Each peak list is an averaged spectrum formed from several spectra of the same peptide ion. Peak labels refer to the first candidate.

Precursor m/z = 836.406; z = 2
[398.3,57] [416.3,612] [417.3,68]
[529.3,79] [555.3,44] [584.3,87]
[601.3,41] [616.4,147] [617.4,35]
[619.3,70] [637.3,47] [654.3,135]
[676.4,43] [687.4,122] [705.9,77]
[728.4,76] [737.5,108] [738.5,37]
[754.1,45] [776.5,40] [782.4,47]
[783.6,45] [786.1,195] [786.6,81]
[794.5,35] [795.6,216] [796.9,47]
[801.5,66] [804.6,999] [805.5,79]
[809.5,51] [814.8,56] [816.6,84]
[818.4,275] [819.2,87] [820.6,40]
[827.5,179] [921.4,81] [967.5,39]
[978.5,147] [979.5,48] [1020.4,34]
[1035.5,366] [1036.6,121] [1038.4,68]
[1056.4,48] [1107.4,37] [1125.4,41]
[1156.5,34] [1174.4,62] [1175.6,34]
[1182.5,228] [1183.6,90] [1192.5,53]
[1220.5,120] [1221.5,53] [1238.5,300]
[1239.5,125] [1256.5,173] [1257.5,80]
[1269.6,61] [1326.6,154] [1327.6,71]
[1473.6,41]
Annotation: 416.3 y(4); 529.3 y(5) +L; 616.4 y(6) +S; 687.4 y(7) +A; 921.4 y(9) +SF; 978.5 y(10) +G; 1035.5 y(11) +G; 1182.5 y(12) +F; 1269.6 y(13) +S; 1326.6 y(14) +G; 1473.6 y(15) +M(ox); 737.5 y(15)++; 786.1 y(16)++ +P; 637.3 b(6); 1056.4 b(11); 1256.5 b(13) +SL; 619.3 b(6)-H2O; 967.5 b(10)-H2O; 1038.4 b(11)-H2O; 1125.4 b(12)-H2O; 1238.5 b(13)-H2O; 827.5 parent-H2O++; 417.3 y(4) isotope; 617.4 y(6) isotope; 979.5 y(10) isotope; 1036.6 y(11) isotope; 1183.6 y(12) isotope; 1239.5 b(13)-H2O isotope; 1257.5 b(13) isotope; 1327.6 y(14) isotope
Assignment: TPM(ox)GSFGGSFASLPATK
Match confidence: 99%
Calculated mass: 1670.7974 Da | Share of listed intensity explained: 54% | From protein: Acetyl-CoA acetyltransferase (erg10, Q9UQW6) | Protein positions: 14-30 | Protein's organism: Schizosaccharomyces pombe | Order not shown by the fragments: S9-F10, P14-K17

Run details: Species sampled: Schizosaccharomyces pombe. Fragment ions were generated by CID. MS2 resolution: low (0.5 m/z tolerance).